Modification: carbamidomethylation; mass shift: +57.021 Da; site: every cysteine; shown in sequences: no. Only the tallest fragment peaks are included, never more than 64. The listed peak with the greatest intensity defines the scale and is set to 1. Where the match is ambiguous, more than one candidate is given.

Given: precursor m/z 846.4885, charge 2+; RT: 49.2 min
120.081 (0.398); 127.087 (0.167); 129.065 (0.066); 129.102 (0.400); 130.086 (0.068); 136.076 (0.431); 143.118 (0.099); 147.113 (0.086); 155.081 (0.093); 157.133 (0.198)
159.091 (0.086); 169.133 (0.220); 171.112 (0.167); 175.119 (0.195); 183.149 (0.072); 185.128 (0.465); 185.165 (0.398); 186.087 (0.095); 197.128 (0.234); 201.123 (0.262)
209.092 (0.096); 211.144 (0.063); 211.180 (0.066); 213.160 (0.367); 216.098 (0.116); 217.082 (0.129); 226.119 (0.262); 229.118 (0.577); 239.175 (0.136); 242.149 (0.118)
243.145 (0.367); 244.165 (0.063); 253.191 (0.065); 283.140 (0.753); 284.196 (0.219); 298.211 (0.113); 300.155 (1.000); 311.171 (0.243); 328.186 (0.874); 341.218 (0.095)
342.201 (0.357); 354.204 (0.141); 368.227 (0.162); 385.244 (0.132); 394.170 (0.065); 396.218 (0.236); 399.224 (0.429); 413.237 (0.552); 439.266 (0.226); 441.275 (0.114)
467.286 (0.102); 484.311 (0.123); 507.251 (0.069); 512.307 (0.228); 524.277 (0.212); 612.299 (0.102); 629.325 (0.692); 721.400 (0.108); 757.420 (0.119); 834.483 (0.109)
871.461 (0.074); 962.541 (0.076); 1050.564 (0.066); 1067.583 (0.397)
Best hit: VLDLAIPVNKPGQLQS, probability 99%
PTMs: none | Monoisotopic mass: 1690.9618 Da | Precursor mass error: +0.4 ppm | Intensity explained: 48% | Bond coverage: 8 of 15 | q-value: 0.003 | Residues whose order the peaks leave open: V1-L2, P7-V8, P11-S16
Peak assignments:
- a2, 185.165
- b2, 213.160
- y2-H2O, 216.098
- y2-NH3, 217.082
- internal PGQ, 283.140
- internal LAI, 298.211
- internal DLA, 300.155
- internal PVN, 311.171
- b3, 328.186
- internal LDL, 342.201
- internal LDLA, 413.237
- internal PVNK, 439.266
- b4, 441.275
- a5, 484.311
- b5, 512.307
- y6-NH3, 612.299
- y6, 629.325
- y7, 757.420
- y8, 871.461
- y10-NH3, 1050.564
- y10, 1067.583

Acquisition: Proteolysis: trypsin. Note that fragmentation was by HCD.